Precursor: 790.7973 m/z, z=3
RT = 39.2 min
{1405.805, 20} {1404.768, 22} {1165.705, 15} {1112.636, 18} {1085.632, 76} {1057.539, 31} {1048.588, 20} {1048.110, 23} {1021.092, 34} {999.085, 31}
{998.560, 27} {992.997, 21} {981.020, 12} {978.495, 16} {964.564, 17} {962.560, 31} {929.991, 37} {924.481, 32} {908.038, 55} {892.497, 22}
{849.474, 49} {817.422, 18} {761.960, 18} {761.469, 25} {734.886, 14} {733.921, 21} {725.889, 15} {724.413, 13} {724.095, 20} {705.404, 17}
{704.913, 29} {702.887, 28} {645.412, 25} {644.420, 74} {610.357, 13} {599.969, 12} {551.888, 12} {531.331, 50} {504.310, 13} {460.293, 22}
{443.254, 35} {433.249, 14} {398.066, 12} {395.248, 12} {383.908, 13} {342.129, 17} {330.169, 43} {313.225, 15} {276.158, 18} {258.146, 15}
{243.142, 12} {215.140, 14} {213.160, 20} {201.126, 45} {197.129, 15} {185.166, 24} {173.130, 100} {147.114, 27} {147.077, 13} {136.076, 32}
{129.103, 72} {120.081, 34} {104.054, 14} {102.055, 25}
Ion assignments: 102.055 (imm(E)), 120.081 (imm(F)), 129.103 (y1-H2O), 147.114 (y1), 173.130 (a2), 185.166 (internal LV-CO), 201.126 (b2), 213.160 (internal LV), 258.146 (y2-H2O), 276.158 (y2), 330.169 (b3), 443.254 (b4), 704.913 (b12 2+), 724.095 (y18 3+), 849.474 (y7), 892.497 (b15 2+), 908.038 (y15 2+), 962.560 (y8), 964.564 (y16 2+), 998.560 (b17 2+), 1021.092 (y17 2+), 1048.110 (b18 2+), 1085.632 (y18 2+), 1112.636 (b19 2+), 1165.705 (b10)
Peptide call: SIELLPREVKDKIFDLVVEK [0.99]
Mods: none
Calculated mass: 2369.3570 Da
Precursor error: +5.5 ppm
Intensity explained: 52%
Bonds covered: 11 of 19
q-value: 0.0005
Neutral mass: 2369.370 Da

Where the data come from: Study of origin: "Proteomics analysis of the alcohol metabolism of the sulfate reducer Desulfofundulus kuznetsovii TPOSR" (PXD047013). Species sampled: Desulfofundulus sp. TPOSR. Sample details: strain: TPOSR (DSM 110707); genome: GCF_011393055.1; material: cells; treatment: methanol (20 mM) as electron donor; time: mid-exponential phase. Enzyme used for proteolysis: trypsin. The instrument was Orbitrap Exploris 480, and the fragmentation method was HCD.